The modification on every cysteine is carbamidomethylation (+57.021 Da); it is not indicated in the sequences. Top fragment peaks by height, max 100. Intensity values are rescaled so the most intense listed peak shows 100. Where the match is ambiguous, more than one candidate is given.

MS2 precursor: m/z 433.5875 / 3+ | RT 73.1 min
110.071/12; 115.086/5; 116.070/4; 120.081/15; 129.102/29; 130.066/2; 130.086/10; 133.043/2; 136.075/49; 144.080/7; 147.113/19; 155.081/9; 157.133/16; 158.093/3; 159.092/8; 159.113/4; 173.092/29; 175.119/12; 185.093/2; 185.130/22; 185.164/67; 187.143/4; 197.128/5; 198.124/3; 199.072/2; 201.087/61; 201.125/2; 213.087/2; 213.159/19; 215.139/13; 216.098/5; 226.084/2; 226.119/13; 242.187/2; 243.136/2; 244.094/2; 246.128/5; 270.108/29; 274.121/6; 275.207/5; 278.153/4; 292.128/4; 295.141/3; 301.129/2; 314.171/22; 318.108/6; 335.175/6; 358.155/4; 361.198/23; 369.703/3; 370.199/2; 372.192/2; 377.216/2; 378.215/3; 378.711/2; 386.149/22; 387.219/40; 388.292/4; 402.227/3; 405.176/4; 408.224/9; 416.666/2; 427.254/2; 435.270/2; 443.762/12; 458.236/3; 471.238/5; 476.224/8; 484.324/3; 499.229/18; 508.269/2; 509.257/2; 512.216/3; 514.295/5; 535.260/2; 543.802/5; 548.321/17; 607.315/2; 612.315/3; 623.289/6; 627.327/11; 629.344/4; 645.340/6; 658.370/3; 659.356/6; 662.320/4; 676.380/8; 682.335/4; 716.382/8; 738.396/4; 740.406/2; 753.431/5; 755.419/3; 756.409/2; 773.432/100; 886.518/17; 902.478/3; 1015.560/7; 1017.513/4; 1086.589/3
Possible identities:
1. VLAELPQCLKK: confident
Intensity explained: 46%; Bonds covered: 9 of 10; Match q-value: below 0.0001; Precursor neutral mass: 1297.741 Da
Fragment matches: 147.113 = y_1 | 275.207 = y_2 | 388.292 = y_3 | 548.321 = y_4 | 676.380 = y_5 | 773.432 = y_6 | 387.219 = y_6++ | 886.518 = y_7 | 443.762 = y_7++ | 1015.560 = y_8 | 1086.589 = y_9 | 543.802 = y_9++ | 213.159 = b_2 | 129.102 = y_1-H2O | 130.086 = y_1-NH3 | 659.356 = y_5-NH3 | 756.409 = y_6-NH3 | 378.711 = y_6-NH3++ | 185.164 = a_2 | 314.171 = int LAE | 386.149 = int PQC | 427.254 = int LAEL | 499.229 = int LPQC | 627.327 = int PQCLK | 133.043 = immonium C(cam)

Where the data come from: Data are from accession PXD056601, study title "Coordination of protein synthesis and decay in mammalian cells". The sample under study is from Mus musculus. For digestion, trypsin was used. Spectra were recorded on Orbitrap Exploris 480 using HCD fragmentation.